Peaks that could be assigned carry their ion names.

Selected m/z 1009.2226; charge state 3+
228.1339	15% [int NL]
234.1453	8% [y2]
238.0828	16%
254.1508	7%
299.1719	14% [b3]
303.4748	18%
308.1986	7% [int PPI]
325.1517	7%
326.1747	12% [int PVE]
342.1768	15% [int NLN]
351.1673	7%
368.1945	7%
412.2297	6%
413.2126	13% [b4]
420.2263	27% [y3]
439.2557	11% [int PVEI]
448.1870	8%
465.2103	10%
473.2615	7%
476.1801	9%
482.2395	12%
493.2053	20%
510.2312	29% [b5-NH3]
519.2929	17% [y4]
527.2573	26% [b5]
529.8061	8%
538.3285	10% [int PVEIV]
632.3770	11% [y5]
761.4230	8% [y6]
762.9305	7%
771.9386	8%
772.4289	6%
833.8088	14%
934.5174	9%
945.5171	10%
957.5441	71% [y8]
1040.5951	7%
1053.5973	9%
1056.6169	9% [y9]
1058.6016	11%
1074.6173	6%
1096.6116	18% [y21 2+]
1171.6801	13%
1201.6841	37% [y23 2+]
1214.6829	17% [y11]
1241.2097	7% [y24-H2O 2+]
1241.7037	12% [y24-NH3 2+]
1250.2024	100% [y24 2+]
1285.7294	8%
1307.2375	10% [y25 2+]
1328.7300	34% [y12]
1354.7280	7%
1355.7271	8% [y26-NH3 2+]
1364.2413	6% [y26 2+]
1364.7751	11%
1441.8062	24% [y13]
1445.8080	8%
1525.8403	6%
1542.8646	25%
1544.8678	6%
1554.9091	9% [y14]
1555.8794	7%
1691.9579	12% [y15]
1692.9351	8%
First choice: ANLNNPPISGLATAHLINGTVPVEIVWSK (99%)
Intensity explained: 65%
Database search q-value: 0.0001
Protein: Bifunctional glutamate/proline--tRNA ligase (GluProRS, P28668)
Location: 7-35
Measured neutral mass: 3024.646 Da
Stretches of unproven order: A1-L3, P7-I8, S9-A14, G19-T20, P22-V23, S28-K29

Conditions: Taxonomy: Drosophila melanogaster. The protease used was trypsin. Acquired on Q Exactive HF with HCD.